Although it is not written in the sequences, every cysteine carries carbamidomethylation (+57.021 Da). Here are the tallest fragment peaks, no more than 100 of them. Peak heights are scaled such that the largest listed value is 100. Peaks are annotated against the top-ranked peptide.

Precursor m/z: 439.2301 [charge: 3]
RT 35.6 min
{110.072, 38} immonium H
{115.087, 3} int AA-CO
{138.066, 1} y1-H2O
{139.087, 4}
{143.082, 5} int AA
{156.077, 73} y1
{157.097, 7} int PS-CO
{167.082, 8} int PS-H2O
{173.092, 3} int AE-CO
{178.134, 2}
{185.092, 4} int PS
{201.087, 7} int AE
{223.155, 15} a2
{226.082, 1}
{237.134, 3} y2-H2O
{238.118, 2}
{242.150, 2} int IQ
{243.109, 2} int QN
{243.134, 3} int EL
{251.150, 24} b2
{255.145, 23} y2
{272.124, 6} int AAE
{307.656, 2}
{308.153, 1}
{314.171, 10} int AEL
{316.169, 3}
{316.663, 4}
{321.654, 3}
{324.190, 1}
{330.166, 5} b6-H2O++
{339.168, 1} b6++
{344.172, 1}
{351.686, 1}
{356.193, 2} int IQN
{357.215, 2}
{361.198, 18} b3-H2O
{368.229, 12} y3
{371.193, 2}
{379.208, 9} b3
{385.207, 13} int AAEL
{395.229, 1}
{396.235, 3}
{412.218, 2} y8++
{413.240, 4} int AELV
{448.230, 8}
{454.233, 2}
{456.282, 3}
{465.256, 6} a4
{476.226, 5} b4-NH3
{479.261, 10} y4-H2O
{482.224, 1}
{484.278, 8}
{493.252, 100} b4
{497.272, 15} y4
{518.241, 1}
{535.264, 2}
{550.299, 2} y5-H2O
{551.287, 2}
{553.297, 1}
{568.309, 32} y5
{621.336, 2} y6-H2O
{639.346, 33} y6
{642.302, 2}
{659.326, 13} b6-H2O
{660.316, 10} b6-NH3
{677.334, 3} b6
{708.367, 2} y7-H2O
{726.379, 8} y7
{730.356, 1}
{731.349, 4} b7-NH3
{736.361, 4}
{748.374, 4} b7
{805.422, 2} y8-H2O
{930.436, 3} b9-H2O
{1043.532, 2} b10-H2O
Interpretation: HIQNPSAAELVH
Assignment confidence: almost certain
Next best: none found
Intensity explained: 89% | Backbone bonds with an ion: 10 of 11 | From protein: Epidermal growth factor receptor kinase substrate 8-like protein 2 (EPS8L2, Q9H6S3) | Protein positions: 334-345 | Species: Homo sapiens | Residues whose order the peaks leave open: H1-I2

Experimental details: Sample: Homo sapiens. Fragmentation | HCD.